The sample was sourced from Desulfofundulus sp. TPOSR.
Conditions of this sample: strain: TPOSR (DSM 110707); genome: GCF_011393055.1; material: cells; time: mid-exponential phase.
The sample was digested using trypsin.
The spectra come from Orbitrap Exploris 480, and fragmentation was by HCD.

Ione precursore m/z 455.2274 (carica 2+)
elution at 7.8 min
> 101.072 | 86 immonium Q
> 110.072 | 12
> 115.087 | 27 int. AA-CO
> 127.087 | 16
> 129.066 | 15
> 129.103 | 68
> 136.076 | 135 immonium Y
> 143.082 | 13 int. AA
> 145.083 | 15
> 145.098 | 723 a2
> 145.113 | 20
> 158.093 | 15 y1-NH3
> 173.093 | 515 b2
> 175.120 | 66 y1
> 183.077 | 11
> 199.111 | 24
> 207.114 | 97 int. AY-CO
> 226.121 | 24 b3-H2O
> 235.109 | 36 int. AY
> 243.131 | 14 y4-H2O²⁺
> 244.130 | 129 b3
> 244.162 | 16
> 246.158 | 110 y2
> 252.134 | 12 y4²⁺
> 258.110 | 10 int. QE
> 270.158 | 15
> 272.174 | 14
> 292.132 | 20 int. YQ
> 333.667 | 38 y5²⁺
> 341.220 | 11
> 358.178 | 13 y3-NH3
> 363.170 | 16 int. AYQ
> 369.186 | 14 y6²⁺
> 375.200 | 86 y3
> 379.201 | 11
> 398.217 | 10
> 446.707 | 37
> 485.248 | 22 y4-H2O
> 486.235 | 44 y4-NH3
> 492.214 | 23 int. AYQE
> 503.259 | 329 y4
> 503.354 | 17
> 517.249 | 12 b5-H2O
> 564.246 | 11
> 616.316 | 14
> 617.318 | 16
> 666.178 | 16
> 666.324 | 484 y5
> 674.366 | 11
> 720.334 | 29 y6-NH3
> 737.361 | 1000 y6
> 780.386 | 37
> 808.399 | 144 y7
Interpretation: TAAYQEAR (0.99)
Mass error: +5.5 ppm
Intensity explained: 91%
Bond coverage: 7 of 7
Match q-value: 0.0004
Observed mass: 908.440 Da